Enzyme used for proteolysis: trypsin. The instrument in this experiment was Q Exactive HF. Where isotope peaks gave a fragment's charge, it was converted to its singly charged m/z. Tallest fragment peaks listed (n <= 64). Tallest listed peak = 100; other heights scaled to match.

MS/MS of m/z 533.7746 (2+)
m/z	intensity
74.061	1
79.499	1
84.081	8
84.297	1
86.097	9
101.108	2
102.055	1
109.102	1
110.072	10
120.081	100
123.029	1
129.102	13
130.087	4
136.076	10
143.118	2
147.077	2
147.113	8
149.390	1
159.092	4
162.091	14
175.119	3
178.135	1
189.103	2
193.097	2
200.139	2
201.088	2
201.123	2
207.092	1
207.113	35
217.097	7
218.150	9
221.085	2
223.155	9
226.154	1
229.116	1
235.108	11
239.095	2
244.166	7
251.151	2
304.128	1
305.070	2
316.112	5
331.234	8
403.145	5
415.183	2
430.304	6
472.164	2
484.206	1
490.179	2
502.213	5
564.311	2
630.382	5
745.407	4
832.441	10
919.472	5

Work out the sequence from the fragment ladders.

The precursor, m/z 533.7746 with charge state 2+, has neutral mass 1065.535 Da.

y series, read from the C-terminus, beginning at water plus a proton (19.018):
y1 147.113: +128.095 = K
y2 218.150: +71.037 = A
y3 331.234: +113.084 = L/I
y4 430.304: +99.070 = V
y6 630.382: +200.078 = possibly A + E (order not shown)
y7 745.407: +115.025 = D
y8 832.441: +87.034 = S
y9 919.472: +87.031 = S
Between the last y ion and the whole peptide (MH+): 147.07 = F

So far the sequence reads FSSD<200.078>VLAK, with masses in place of the unread parts. L = Leu or Ile.

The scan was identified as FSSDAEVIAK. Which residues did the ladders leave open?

The gap of 200.078 is AE, calculated 200.080.
Calculated mass 1065.534 Da; observed 1065.535 Da.

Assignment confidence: very strong, 99%
Peak annotations:
120.081: imm(F)
207.113: a(2)
129.102: y(1)-H2O
235.108: b(2)
832.441: y(8)
218.150: y(2)
86.097: imm(L/I)
84.081: imm(K-NH3)
147.113: y(1)
331.234: y(3)
217.097: b(2)-H2O
430.304: y(4)
403.145: internal-SDAE
919.472: y(9)
630.382: y(6)
316.112: internal-DAE
130.087: y(1)-NH3
745.407: y(7)
200.139: y(2)-H2O
201.123: y(2)-NH3
415.183: internal-DAEV
201.088: internal-AE
101.108: imm(K)
229.116: internal-EV
304.128: b(3)-H2O
102.055: imm(E)